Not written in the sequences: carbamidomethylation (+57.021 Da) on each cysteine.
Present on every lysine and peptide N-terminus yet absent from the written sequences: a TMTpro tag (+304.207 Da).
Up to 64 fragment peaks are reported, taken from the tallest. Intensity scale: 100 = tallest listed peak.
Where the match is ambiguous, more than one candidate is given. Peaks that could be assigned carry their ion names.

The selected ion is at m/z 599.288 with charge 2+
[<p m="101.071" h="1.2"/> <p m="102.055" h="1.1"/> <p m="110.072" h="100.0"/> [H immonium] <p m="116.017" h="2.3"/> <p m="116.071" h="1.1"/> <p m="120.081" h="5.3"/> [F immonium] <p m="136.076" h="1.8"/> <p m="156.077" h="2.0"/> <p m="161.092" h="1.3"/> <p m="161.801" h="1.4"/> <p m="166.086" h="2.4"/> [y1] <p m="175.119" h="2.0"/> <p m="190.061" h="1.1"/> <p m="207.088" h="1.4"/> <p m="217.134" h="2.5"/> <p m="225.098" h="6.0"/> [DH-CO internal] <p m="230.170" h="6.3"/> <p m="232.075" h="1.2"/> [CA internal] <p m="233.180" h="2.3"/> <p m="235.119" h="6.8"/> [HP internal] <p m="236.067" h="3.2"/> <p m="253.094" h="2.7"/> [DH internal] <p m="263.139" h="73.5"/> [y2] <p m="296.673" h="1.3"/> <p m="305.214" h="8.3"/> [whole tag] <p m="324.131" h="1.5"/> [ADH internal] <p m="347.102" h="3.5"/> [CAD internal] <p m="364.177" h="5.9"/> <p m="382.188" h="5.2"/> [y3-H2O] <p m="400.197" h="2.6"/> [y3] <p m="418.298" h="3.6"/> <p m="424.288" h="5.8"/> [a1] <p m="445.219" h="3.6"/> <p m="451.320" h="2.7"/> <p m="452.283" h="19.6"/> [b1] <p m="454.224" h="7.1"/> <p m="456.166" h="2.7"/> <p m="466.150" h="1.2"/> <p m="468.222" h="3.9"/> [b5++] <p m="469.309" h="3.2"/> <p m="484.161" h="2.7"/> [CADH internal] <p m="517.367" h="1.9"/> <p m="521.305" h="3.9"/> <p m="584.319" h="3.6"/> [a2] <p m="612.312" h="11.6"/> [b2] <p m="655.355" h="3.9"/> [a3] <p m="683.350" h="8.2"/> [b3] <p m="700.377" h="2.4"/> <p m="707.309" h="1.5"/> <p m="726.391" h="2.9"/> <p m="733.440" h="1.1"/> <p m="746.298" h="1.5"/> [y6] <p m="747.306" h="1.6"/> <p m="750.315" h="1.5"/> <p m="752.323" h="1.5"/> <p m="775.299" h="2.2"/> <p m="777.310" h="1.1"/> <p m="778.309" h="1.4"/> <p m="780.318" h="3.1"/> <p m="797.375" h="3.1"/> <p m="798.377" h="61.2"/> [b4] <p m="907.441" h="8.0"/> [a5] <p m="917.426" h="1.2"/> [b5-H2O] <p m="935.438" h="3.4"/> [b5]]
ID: FCADHPF
Chance of being right: 0.98
PTMs: only the fixed ones; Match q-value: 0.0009; Neutral mass: 1196.561 Da; Peptide ends: one end was not made by the enzyme; Order not shown by the fragments: none

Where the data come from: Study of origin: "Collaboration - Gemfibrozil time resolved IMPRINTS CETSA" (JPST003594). The material is from Homo sapiens. Conditions of this sample: strain: PC3; fraction: 8. The digest was prepared with trypsin. Fragmentation was carried out by HCD, with Q Exactive as the instrument.